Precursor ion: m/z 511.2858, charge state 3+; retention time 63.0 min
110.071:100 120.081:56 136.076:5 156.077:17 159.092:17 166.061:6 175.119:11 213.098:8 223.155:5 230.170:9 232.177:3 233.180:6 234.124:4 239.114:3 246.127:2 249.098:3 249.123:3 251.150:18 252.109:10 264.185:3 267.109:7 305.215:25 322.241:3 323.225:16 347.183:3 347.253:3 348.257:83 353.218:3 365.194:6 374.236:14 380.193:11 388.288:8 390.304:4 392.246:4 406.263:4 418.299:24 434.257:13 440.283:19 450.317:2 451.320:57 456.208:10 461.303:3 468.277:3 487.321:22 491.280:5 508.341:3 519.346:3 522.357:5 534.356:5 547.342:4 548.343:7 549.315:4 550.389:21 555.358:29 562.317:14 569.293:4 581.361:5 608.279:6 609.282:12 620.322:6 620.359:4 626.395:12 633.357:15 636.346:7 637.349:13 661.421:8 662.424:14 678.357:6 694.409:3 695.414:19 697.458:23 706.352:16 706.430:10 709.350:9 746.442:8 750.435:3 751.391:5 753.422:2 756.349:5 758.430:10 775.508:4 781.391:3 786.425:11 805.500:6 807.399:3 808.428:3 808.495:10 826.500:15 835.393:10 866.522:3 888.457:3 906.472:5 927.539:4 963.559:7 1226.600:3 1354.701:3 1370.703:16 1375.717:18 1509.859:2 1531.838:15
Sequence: (+304.21)-C(+47.98)LHEFVK(+304.21)
Confidence: 0.90
Modified residues: a TMTpro tag on the N-terminus, trioxidation on C1 and a TMTpro tag on K7
Calculated mass: 1530.8361 Da
Mass error: -0.4 ppm
Explained intensity: 35%
Cleavages seen: 6 of 6
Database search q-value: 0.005
From protein: Endophilin-B2 (Sh3glb2, Q5PPJ9)
Position in protein: 256-262
Observed mass: 1530.836 Da
Ion assignments: 451.320 is y1 +K(+304.21), 550.389 is y2 +V, 697.458 is y3 +F, 826.500 is y4 +E, 963.559 is y5 +H, 456.208 is b1 +(+304.21)-C(+47.98), 569.293 is b2 +L, 706.352 is b3 +H, 835.393 is b4 +E, 808.495 is y4-H2O, 678.357 is a3, 807.399 is a4, 1531.838 is p, 380.193 is internal LHE, 110.071 is imm. H, 120.081 is imm. F, 305.215 is cleaved tag

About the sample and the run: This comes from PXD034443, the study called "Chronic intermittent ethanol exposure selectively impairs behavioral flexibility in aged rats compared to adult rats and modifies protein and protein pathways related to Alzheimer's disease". Sample source (organism): Rattus norvegicus. Conditions of this sample: material: hippocampus; time: aged (70 weeks old at start); tmt mix: ethanol gavage and water gavage rats; fraction: 3. The protein sample was treated with trypsin for digestion. Recorded on Q Exactive HF.